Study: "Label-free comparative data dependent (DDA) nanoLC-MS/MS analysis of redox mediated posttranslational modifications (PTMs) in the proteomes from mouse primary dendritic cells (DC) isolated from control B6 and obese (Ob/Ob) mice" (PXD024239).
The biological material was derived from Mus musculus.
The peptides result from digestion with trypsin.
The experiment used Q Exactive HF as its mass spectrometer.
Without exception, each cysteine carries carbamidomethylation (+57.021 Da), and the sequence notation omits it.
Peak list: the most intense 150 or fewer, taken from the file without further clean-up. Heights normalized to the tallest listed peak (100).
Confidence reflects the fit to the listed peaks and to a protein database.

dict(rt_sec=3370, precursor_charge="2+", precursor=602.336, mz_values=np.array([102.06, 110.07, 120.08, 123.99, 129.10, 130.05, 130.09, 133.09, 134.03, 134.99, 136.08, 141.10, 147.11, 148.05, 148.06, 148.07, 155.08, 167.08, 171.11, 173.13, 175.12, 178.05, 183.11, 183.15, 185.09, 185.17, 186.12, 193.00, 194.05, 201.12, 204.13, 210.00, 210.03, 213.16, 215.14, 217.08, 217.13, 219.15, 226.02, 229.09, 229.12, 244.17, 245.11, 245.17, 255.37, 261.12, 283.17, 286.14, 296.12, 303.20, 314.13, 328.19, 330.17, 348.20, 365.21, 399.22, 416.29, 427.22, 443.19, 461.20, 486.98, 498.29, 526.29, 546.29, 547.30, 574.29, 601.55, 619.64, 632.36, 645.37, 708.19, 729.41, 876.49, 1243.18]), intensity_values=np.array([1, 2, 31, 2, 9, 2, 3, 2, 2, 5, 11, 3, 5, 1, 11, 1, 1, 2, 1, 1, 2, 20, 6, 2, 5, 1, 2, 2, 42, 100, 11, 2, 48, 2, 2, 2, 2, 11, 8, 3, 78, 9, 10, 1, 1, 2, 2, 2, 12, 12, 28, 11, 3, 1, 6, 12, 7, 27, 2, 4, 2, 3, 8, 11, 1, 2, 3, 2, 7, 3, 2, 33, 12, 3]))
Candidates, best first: {"DLVFPSEIVGK": "99%"}
PTMs: none; Monoisotopic mass: 1202.6547 Da; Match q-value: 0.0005; Source protein: Small ribosomal subunit protein eS7 (Rps7, P62082); Location: 132-142; Species: Mus musculus; Measured neutral mass: 1202.657 Da; Specificity: one end was not made by the enzyme
Peak annotations:
  102.06 Imm-E
  120.08 Imm-F
  129.10 y1-H2O+
  130.09 y1-NH3+
  147.11 y1+
  167.08 int PS-H2O
  185.09 int PS
  185.17 int LV-CO
  186.12 y2-H2O+
  201.12 a2+
  204.13 y2+
  213.16 int LV
  217.08 int SE
  229.12 b2+
  296.12 int PSE-H2O
  303.20 y3+
  314.13 int PSE
  328.19 b3+
  330.17 int SEI
  365.21 y7++
  399.22 int EIVG
  416.29 y4+
  427.22 int PSEI
  461.20 int FPSE
  526.29 int PSEIV
  632.36 y6+
  729.41 y7+
  876.49 y8+